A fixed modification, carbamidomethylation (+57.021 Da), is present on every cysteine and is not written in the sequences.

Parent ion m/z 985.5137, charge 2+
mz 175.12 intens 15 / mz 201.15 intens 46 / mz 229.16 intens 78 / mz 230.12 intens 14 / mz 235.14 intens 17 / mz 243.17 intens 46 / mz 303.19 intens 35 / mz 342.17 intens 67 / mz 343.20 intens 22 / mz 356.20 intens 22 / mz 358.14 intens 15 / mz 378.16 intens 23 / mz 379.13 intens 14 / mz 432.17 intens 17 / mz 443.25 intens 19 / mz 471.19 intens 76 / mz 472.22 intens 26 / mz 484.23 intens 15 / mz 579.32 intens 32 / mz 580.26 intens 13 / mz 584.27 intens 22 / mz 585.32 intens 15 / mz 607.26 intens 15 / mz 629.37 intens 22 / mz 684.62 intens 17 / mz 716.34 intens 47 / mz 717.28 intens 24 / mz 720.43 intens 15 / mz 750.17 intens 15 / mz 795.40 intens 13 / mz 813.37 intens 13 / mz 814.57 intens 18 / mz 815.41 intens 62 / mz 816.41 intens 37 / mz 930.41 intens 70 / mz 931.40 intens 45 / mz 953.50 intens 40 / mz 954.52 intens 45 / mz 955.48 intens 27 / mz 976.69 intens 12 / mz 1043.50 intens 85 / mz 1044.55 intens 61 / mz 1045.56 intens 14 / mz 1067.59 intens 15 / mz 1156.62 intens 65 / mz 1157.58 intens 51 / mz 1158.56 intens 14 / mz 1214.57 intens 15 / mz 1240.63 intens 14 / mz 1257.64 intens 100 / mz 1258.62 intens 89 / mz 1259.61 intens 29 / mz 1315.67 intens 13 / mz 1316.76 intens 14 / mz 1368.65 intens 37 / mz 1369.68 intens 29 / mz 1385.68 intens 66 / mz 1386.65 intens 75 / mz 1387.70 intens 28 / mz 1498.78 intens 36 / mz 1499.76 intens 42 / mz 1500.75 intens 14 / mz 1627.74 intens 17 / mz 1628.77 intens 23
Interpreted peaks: 175.12 [y1], 303.19 [y2], 432.17 [y3], 579.32 [y4], 716.34 [y5], 815.41 [y6], 930.41 [y7], 1043.50 [y8], 1156.62 [y9], 1257.64 [y10], 629.37 [y10^2], 1385.68 [y11], 1498.78 [y12], 750.17 [y12^2], 1627.74 [y13], 814.57 [y13^2], 229.16 [b2], 342.17 [b3], 471.19 [b4], 584.27 [b5], 813.37 [b7], 1240.63 [y10-NH3], 795.40 [b7-H2O], 201.15 [a2], 443.25 [a4], 472.22 [b4 iso1], 580.26 [y4 iso1], 717.28 [y5 iso1], 816.41 [y6 iso1], 931.40 [y7 iso1], 1044.55 [y8 iso1], 1157.58 [y9 iso1], 1258.62 [y10 iso1]
Ranked matches: {"DLLELQTLIDVHFEQR via the M+1 peak": "55%", "DLLELQ[Deamidated]TLIDVHFEQR": "20%"}
The extra dalton could be deamidation or an isotope peak.
Precursor neutral mass: 1969.013 Da (M+1 peak)

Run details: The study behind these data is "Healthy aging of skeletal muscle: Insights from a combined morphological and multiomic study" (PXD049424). Origin (species): Homo sapiens. Recorded for this sample: material: skeletal muscle biopsy; clinical group: healthy (no neuromuscular disorder); extract: whole tissue protein lysate, tryptic digest. Enzyme used for proteolysis: trypsin. Which instrument and fragmentation? Orbitrap Fusion Lumos and HCD. MS2 resolution: low (0.5 m/z tolerance).